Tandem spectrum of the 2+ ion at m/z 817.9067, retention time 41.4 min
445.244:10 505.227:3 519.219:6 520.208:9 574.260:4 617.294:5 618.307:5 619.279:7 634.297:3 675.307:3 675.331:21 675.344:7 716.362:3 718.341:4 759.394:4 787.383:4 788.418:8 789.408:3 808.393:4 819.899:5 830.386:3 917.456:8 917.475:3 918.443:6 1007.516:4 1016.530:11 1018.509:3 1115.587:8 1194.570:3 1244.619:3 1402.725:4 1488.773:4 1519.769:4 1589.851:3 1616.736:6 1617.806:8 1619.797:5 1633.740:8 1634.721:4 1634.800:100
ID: MTSAQ(deam)VVELGLNDEK
Estimated probability: 95%
Elemental formula: C68H115N17O27S; Calculated mass: 1633.7869 Da; Precursor error: +7.3 ppm; Bonds covered: 9 of 14; Source protein: Lipoprotein (D1632_13195, A0A3M7L8L6); Location: 87-101; Organism: Chryseobacterium nematophagum; Neutral mass: 1633.799 Da
Identified fragments: 505.227 is y4, 520.208 is b5, 618.307 is y5, 619.279 is b6, 675.331 is y6, 718.341 is b7, 788.418 is y7, 917.456 is y8, 1016.530 is y9, 1115.587 is y10, 1244.619 is b12, 1402.725 is y13, 1634.800 is precursor

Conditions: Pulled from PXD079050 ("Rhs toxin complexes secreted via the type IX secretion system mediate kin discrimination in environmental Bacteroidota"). This one is from Chryseobacterium nematophagum. Sample details: material: culture supernatant (secreted proteins); genotype: wild type; time: overnight culture; extract: TCA precipitation. Cleaved with trypsin. The instrument used was timsTOF HT.